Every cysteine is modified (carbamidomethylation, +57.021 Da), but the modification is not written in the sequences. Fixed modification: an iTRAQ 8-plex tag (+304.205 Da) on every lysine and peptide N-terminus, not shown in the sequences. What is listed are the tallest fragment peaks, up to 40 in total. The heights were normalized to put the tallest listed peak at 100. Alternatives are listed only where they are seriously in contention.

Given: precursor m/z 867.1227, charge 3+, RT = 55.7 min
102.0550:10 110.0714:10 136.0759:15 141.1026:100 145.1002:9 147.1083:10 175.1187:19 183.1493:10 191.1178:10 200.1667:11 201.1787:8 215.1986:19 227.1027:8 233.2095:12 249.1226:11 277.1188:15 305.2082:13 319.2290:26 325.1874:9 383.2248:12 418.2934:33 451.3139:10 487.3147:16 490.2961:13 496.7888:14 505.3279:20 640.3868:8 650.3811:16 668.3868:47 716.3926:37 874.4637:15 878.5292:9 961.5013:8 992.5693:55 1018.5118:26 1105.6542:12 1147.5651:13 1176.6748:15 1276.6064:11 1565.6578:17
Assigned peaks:
- y1, 175.12
- y4, 490.30
- y6, 716.39
- y8, 874.46
- y9, 961.50
- y10, 1018.51
- y11, 1147.57
- y12, 1276.61
- b1, 418.29
- b2, 505.33
- b3, 668.39
- b5, 878.53
- b7, 992.57
- b8, 1105.65
- b9, 1176.67
- b2-H2O, 487.31
- b3-H2O, 650.38
- a3, 640.39
- int. PE, 227.10
- int. FE-CO, 249.12
- int. FE, 277.12
- int. PLGG, 325.19
- imm(E), 102.06
- imm(Y), 136.08
Peptide candidates:
1. LSYPLGGLAFEEGSGTPETLTR (confidence 99%)
Molecular formula: C109[13C]7H183N28[15N]O38; Monoisotopic mass: 2598.3484 Da; Bonds covered: 15 of 21; Observed mass: 2598.346 Da; Order not fixed by the main ion series: P4-L5, G15-T16, P17-E18, T19-T21

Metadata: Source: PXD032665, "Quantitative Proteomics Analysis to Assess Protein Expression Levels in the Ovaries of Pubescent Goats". Taxonomy: Capra hircus. Sample conditions: strain: Anhui white goat; material: ovary; itraq mix: prepubertal and pubertal ovaries. Enzyme: trypsin. These spectra were measured on Q Exactive HF.